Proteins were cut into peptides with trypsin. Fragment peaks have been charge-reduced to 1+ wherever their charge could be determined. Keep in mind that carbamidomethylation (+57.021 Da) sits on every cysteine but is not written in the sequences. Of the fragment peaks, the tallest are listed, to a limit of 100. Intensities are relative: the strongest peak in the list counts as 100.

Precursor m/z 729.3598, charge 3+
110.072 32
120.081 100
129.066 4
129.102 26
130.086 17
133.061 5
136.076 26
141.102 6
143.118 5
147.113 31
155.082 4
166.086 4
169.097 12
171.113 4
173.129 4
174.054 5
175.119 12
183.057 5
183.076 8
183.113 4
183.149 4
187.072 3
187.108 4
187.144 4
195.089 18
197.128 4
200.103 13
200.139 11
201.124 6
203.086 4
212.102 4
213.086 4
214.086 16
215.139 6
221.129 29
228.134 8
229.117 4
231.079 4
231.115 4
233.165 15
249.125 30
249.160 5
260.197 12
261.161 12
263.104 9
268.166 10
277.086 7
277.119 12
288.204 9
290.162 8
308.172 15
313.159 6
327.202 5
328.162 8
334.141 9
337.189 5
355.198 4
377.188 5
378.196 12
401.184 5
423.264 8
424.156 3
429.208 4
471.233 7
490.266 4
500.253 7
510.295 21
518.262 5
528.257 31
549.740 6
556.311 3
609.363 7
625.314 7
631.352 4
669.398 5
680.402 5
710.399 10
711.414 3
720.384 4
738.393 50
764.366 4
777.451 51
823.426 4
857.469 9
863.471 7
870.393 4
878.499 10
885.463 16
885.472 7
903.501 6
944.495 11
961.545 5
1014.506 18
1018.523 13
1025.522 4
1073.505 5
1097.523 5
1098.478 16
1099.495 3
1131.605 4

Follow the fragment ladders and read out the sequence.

Precursor (3+) at m/z 729.3598: neutral mass 2185.058 Da.

The y-ion series, read from the C-terminus, with a start of 19.018 (water plus a proton):
y1 147.113: +128.095 = K
y2 260.197: +113.084 = L/I
y3 423.264: +163.067 = Y
y4 510.295: +87.031 = S
y5 609.363: +99.068 = V
y6 680.402: +71.039 = A
y7 777.451: +97.049 = P
y8 878.499: +101.048 = T
Delta mass, final y ion to intact peptide (MH+): 1307.57 = a gap, not read here

Beginning at a proton (1.007), read the b ions from the N-terminus:
b2 195.089: +194.082 = possibly G + H
b3 308.172: +113.083 = L/I
b4 471.233: +163.061 = Y
b5 528.257: +57.024 = G
b6 625.314: +97.057 = P
b7 738.393: +113.079 = L/I
b8 885.463: +147.070 = F
b9 1014.506: +129.043 = E

Between the cleavages of b 1014.506 and y 878.499, by the precursor mass: 294.07 = tentatively M(+15.99) + M(+15.99)

So far the sequence reads (194.082 Da)LYGPLFE(294.07 Da)TPAVSYLK, with masses in place of the unread parts. L = Leu or Ile.

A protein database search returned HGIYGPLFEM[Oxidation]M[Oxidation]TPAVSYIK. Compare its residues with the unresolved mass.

HG accounts for the 194.082 gap (calc. 194.080).
M[Oxidation]M[Oxidation] accounts for the 294.07 gap (calc. 294.071).
The peptide's calculated mass is 2185.059 Da.

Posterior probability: 99%
Assigned peaks: 120.081 -> immonium F, 777.451 -> y7, 738.393 -> b7, 110.072 -> immonium H, 147.113 -> y1, 528.257 -> b5, 249.125 -> int(FE-28), 136.076 -> immonium Y, 129.102 -> y1-18, 510.295 -> y4, 1014.506 -> b9, 195.089 -> b2, 130.086 -> y1-17, 885.463 -> b8, 308.172 -> b3, 233.165 -> int(LF-28), 261.161 -> int(LF), 169.097 -> int(PA), 277.119 -> int(FE), 260.197 -> y2, 878.499 -> y8, 268.166 -> int(GPL), 710.399 -> a7, 857.469 -> a8, 290.162 -> b3-18, 423.264 -> y3, 609.363 -> y5, 277.086 -> int(EM[Oxidation]), 471.233 -> b4, 625.314 -> b6, 313.159 -> b6(2+), 141.102 -> int(PA-28), 680.402 -> y6, 143.118 -> int(GI-28), 518.262 -> int(PAVSY), 720.384 -> b7-18, 355.198 -> int(PAVS), 155.082 -> int(GP), 187.108 -> int(VS), 171.113 -> int(GI), 424.156 -> int(FEM[Oxidation])